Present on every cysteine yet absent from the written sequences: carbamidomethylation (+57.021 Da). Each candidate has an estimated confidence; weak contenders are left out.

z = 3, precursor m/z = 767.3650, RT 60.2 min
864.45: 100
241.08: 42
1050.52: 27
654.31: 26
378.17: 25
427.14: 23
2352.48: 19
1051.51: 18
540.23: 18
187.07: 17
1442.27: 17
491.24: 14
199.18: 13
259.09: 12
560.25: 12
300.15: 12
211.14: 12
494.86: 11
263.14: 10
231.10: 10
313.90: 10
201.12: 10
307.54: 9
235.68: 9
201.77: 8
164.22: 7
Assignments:
y6	654.31
y8 +PL	864.45
y10 +GE	1050.52
b2 +EE	259.09
b2-H2O	241.08
b4-H2O	427.14
b5-H2O	540.23
a2	231.10
internal EG	187.07
internal PL	211.14
internal YV	263.14
internal YVD	378.17
Candidate peptides: {"EEEGIYVDITTGEPLFSSADK": 0.60, "none of these": 0.40}
Observed mass: 2299.073 Da

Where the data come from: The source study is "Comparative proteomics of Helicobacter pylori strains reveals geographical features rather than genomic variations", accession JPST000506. Recorded for this sample: organism: Helicobacter pylori. The digest was prepared with trypsin.